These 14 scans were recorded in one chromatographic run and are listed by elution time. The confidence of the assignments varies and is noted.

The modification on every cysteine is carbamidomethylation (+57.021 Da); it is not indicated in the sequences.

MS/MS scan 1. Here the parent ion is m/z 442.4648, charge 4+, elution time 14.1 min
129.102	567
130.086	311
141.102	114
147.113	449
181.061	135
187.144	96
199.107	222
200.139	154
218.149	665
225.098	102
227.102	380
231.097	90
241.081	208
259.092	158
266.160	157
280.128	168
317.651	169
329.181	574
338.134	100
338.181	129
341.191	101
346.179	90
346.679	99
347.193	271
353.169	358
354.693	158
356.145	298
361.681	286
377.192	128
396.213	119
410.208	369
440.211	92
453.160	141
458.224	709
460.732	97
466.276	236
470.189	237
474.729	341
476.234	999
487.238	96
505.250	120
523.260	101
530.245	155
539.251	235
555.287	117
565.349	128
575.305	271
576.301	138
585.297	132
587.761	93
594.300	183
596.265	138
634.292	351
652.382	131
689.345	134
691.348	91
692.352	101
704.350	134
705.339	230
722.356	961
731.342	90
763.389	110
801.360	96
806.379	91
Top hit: unknown

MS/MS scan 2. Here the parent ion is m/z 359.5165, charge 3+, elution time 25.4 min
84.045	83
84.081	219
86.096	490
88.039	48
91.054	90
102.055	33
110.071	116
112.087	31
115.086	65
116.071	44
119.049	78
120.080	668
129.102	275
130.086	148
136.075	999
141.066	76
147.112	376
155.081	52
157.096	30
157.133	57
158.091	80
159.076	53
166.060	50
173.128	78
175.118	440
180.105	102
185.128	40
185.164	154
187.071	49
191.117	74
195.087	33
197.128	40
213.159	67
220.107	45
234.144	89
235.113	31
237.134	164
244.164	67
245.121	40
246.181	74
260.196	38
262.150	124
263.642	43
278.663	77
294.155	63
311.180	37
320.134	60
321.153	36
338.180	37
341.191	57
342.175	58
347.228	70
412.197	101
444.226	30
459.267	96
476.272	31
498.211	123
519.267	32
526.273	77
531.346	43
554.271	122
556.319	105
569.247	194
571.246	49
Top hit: none found

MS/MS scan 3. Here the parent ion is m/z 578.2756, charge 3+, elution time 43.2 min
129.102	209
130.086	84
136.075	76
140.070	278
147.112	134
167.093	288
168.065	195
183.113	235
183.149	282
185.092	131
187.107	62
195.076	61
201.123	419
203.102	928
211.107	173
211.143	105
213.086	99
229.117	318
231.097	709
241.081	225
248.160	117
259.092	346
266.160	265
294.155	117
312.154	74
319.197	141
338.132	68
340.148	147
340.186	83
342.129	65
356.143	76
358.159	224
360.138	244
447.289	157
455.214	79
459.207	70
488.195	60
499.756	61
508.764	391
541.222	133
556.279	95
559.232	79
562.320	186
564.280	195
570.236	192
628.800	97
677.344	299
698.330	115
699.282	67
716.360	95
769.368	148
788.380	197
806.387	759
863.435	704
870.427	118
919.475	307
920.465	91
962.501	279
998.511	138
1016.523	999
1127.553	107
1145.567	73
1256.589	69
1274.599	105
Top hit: IEESEETYVITYEK
Assignment confidence: likely, 65%
Identified fragments:
129.102,y1-H2O
130.086,y1-NH3
136.075,imm. Y
147.112,y1
211.107,y3-H2O^2+
342.129,int(EET-H2O)
360.138,int(EET)
459.207,b4
499.756,y8-H2O^2+
508.764,y8^2+
564.280,y9-H2O^2+
570.236,b5-H2O
628.800,y10-H2O^2+
699.282,b6-H2O
998.511,y8-H2O
1016.523,y8
1127.553,y9-H2O
1145.567,y9
1256.589,y10-H2O
1274.599,y10

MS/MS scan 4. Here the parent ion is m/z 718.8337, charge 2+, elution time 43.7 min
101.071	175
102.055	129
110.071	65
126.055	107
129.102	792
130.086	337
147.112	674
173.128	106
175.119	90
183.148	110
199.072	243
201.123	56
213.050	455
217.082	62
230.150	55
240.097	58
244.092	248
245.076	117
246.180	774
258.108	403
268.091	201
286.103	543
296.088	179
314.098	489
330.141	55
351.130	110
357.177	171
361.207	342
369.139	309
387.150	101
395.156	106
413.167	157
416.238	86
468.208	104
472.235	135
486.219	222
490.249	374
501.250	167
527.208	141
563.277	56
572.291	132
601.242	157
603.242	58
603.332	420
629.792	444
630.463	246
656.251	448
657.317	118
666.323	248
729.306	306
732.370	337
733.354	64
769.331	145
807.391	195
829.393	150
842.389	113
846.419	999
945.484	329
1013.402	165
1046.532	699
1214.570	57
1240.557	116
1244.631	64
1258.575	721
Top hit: unknown

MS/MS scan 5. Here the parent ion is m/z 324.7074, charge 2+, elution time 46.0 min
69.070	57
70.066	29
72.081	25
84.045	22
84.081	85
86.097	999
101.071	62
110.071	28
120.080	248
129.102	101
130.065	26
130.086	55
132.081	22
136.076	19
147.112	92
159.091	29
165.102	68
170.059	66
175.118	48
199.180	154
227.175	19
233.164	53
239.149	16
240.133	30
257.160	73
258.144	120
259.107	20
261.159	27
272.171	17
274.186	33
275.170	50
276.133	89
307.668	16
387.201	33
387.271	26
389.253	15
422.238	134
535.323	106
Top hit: no confident match

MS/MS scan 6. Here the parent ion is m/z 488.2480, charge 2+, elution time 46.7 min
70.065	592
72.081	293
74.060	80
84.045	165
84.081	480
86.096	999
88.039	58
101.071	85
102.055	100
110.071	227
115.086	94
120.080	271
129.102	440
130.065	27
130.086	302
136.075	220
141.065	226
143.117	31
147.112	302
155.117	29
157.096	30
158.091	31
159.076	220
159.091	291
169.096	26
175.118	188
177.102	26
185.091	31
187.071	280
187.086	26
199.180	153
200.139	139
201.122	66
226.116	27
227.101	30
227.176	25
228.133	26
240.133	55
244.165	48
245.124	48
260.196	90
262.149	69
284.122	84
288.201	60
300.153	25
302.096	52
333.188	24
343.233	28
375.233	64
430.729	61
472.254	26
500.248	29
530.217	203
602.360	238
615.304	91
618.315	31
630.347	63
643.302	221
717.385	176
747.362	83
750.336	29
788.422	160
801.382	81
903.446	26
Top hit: ADADINLSR at M+1
Assignment confidence: probable, 90%
Identified fragments:
86.096,imm. L/I
88.039,imm. D
158.091,y1-NH3
159.076,a2
175.118,y1
187.071,b2
245.124,y2-NH3
262.149,y2
300.153,int(ADI)
302.096,int(DAD)
375.233,y3
472.254,y4-NH3
602.360,y5
717.385,y6
788.422,y7
903.446,y8

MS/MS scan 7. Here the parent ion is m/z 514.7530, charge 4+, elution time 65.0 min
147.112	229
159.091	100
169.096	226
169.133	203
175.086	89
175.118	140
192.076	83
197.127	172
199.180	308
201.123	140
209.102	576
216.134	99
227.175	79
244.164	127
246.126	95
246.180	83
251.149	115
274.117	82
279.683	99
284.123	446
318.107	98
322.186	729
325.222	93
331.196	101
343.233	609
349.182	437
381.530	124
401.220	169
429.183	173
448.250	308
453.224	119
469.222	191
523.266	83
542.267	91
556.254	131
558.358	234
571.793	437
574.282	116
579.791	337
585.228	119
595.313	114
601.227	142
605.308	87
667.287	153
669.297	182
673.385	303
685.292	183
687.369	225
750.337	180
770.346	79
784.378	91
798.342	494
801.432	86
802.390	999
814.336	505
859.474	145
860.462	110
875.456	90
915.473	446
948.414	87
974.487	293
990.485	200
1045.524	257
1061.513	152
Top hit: no reliable match
Seems to contain ions of: AHLM(ox)SEEVPADWDSKPVK, charge 4, m/z 514.50; its peaks: y1 147.112, b2 209.102, y2 246.180, b3 322.186, y3 343.233, b4 469.222, b5 556.254, y5 558.358, y6 673.385, b7 814.336

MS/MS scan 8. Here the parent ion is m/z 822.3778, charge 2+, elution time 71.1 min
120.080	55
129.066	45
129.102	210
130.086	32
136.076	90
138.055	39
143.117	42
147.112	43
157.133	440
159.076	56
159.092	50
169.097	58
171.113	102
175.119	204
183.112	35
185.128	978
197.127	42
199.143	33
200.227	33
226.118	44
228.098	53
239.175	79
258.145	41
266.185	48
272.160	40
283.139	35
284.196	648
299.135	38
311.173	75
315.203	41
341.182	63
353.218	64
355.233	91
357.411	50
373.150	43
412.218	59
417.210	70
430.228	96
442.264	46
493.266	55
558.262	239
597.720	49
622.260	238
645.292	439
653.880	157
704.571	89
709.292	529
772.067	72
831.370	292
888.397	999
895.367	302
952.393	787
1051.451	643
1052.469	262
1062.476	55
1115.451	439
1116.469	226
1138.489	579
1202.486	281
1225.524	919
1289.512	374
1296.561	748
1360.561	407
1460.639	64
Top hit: none found

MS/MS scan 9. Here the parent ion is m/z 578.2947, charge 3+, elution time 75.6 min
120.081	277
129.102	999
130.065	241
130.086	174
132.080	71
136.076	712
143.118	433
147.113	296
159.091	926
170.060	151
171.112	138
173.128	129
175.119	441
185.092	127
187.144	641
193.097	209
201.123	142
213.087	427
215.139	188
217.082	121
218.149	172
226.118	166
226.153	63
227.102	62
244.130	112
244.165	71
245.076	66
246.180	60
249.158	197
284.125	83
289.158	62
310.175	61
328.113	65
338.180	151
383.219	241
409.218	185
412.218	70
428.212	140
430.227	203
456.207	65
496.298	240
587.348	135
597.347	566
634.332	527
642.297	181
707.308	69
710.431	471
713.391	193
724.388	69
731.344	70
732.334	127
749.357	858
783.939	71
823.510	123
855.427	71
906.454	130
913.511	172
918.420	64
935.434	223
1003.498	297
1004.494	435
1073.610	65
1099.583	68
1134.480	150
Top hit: EEFKDCTILTIAHR
Assignment confidence: probable, 90%
Error: +0.5 ppm
Identified fragments:
120.081,imm. F
175.119,y1
383.219,y3
496.298,y4
597.347,y5
710.431,y6
823.510,y7

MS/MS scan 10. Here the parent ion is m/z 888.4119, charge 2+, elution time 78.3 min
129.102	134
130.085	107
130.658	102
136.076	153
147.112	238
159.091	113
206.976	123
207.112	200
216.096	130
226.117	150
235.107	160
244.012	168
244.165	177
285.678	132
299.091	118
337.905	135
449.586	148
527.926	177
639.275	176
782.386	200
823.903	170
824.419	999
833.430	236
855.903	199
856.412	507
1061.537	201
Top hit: no confident match

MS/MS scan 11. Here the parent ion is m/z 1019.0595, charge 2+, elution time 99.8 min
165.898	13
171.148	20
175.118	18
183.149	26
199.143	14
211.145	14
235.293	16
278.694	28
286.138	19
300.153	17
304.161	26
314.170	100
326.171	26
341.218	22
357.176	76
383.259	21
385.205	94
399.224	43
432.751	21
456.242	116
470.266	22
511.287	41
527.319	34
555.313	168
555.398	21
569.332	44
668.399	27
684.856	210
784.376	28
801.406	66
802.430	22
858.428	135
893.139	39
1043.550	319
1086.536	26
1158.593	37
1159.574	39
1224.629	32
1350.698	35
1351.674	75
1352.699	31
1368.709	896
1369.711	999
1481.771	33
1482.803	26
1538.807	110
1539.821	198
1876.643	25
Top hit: VVDALGIPIDGKGPLGTEER at M+1
Assignment confidence: probable, 90%
Identified fragments:
171.148,a2
175.118,y1
183.149,int(IP-CO)
199.143,b2
211.145,int(IP)
286.138,int(VDA)
300.153,int(DAL)
304.161,y2
314.170,b3
326.171,int(PID)
357.176,int(DALG)
385.205,b4
399.224,int(VDAL)
511.287,int(PIDGK)
527.319,a6
555.313,b6
668.399,b7
684.856,y13^2+
784.376,y7-NH3
801.406,y7
858.428,y8
1043.550,y10
1350.698,y13-H2O
1351.674,y13-NH3
1368.709,y13
1369.711,y13 isotope
1481.771,y14
1538.807,y15
1539.821,y15 isotope

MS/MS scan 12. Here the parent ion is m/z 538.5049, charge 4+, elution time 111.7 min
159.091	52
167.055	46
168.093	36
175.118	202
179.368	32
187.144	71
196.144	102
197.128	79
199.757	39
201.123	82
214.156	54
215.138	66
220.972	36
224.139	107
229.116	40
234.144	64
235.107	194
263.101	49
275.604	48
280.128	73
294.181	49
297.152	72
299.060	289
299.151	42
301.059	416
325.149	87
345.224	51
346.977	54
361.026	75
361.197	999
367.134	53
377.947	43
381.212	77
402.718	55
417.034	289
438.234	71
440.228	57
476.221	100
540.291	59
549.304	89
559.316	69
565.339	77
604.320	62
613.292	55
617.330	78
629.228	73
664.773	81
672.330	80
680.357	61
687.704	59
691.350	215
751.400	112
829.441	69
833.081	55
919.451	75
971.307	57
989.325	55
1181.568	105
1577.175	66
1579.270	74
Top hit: unidentified

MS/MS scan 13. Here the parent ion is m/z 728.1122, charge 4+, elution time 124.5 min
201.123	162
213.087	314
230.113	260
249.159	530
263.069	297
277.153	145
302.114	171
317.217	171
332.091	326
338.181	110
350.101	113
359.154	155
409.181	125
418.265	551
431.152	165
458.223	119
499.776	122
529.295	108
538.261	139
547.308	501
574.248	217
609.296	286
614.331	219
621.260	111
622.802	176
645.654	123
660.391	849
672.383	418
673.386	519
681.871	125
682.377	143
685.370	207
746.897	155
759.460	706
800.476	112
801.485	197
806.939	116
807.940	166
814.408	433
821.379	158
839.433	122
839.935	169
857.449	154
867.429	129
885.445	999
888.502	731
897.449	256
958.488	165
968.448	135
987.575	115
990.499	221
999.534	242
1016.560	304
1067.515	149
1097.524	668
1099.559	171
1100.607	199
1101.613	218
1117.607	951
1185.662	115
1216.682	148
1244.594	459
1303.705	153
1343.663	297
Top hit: unknown

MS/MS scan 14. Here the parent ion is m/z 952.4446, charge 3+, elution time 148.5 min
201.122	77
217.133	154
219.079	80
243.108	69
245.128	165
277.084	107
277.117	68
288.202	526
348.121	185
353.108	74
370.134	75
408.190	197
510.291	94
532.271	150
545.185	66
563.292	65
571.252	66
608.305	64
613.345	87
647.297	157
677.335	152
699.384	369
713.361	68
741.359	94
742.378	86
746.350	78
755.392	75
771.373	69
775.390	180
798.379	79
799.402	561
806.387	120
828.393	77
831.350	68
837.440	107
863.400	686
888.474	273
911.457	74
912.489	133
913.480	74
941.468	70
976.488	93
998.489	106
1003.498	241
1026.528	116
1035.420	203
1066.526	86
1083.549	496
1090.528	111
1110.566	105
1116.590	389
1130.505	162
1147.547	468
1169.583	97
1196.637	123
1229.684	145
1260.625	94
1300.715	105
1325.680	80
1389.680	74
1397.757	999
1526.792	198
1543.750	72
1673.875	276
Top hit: unidentified

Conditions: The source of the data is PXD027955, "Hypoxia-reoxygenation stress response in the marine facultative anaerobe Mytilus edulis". Biological source: Mytilus edulis. The sample: material: digestive gland mitochondria; extract: phosphoprotein enrichment; treatment: normoxic control. Enzyme: trypsin. The instrument in this experiment was Q Exactive.